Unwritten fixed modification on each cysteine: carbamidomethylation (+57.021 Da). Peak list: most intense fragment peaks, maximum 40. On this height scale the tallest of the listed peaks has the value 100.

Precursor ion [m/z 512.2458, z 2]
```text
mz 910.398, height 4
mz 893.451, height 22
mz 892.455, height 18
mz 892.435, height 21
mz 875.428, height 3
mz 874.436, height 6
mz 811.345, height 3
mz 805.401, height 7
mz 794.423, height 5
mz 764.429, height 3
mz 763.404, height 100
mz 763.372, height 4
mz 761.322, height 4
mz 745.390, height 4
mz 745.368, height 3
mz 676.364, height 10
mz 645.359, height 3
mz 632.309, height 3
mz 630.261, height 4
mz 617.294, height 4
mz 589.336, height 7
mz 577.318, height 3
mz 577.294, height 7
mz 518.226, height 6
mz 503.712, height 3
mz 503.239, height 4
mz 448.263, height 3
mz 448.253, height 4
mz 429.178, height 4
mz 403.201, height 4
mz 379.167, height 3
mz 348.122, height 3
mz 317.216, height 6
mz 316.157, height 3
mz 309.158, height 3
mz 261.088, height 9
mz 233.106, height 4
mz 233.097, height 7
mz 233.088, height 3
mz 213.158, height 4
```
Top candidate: MESVEMAVK
Reliability: 99%
PTMs: none
Elemental formula: C42H74N10O15S2
Calculated monoisotopic mass: 1022.4777 Da
Bonds covered: 6 of 8
Species: Candidatus Lokiarchaeum
Stretches of unproven order: A7-K9
Assigned peaks:
233.097	a2
261.088	b2
317.216	y3
348.122	b3
429.178	b4-H2O
448.263	y4
503.239	parent-H2O²⁺
577.294	y5
676.364	y6
745.390	y7-H2O
763.404	y7
874.436	y8-H2O
875.428	y8-NH3
892.435	y8

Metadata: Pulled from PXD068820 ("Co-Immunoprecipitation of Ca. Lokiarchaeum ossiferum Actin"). In terms of species, the sample is from Candidatus Lokiarchaeum ossiferum. Experimental condition: material: formaldehyde-crosslinked cell lysate; treatment: anti-Lokiactin antibody pull-down; extract: immunoprecipitation, on-bead digest. Proteins were subjected to digestion with trypsin. Data were collected on timsTOF HT.